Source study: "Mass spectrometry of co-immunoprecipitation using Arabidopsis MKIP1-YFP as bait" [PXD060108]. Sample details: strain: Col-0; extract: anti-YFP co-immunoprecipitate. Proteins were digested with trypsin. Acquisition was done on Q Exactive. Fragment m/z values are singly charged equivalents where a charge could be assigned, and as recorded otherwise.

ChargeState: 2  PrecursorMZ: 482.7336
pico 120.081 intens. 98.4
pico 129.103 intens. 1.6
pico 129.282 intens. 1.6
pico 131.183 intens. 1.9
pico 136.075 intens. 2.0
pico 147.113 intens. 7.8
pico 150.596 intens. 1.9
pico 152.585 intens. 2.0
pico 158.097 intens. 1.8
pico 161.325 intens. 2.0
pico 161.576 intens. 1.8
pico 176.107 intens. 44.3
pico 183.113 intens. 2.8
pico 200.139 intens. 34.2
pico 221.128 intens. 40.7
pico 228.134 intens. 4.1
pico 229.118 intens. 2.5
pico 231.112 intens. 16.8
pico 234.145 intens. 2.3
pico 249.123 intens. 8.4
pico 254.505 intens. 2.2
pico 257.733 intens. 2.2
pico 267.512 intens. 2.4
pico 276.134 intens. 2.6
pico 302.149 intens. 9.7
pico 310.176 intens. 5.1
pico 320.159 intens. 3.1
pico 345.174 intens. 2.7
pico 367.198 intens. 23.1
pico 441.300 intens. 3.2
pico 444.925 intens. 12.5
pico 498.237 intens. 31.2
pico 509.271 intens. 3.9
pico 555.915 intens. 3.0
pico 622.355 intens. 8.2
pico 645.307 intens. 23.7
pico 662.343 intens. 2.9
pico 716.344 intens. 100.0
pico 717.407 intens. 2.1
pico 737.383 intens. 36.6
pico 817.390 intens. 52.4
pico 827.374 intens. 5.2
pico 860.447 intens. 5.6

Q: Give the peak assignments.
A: 147.113 = y1+ | 310.176 = y2+ | 367.198 = y3+ | 498.237 = y4+ | 645.307 = y5+ | 716.344 = y6+ | 817.390 = y7+ | 249.123 = b2+ | 320.159 = b3+ | 129.103 = y1-H2O+ | 231.112 = b2-H2O+ | 302.149 = b3-H2O+ | 221.128 = a2+ | 120.081 = F immonium | 136.075 = Y immonium

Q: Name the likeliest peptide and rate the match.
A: FTAFMGYK
Estimated probability: 99%

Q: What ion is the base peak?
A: m/z 716.344 represents y6+, namely the last 6 residues (AFMGYK), charge 1+.